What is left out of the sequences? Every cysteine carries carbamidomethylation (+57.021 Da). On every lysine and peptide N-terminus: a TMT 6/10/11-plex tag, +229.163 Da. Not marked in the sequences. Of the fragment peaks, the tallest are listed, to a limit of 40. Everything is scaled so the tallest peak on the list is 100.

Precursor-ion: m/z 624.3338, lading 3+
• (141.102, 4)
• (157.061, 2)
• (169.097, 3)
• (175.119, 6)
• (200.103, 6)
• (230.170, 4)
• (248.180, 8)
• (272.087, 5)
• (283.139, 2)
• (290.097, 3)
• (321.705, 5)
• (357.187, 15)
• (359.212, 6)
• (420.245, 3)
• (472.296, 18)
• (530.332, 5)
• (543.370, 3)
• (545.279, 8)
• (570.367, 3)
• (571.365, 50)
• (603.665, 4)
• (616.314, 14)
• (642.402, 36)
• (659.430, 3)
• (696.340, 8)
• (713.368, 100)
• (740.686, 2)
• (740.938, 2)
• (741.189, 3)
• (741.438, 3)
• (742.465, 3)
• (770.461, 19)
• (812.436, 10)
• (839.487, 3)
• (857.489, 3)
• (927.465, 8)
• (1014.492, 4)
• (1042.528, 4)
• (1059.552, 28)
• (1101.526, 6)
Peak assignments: 175.119 [y1 +R] | 545.279 [y4 +NQQ] | 616.314 [y5 +A] | 713.368 [y6 +P] | 357.187 [y6^2] | 812.436 [y7 +V] | 927.465 [y8 +D] | 1014.492 [y9 +S] | 1101.526 [y10 +S] | 359.212 [b1 +E] | 472.296 [b2 +L] | 571.365 [b3 +V] | 642.402 [b4 +A] | 770.461 [b5 +Q] | 857.489 [b6 +S] | 1059.552 [b8 +SD] | 696.340 [y6-NH3] | 839.487 [b6-H2O] | 1042.528 [b8-NH3] | 543.370 [a3] | 742.465 [a5] | 141.102 [int PA-CO] | 169.097 [int PA] | 200.103 [int AQ] | 272.087 [int SSD-H2O] | 283.139 [int PAN] | 290.097 [int SSD] | 230.170 [whole tag]
Peptide candidates: {"ELVAQSSDVPANQQR": "near certain, 99%"}
Calculated mass: 1869.9747 Da
Error: +2.6 ppm
Intensity explained: 90%
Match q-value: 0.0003
Observed mass: 1869.980 Da

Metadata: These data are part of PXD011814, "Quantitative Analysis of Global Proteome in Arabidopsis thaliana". The sample material stems from Arabidopsis thaliana. Sample conditions: material: seedling. The digesting enzyme was trypsin. MS instrument: Q Exactive | fragmentation: HCD.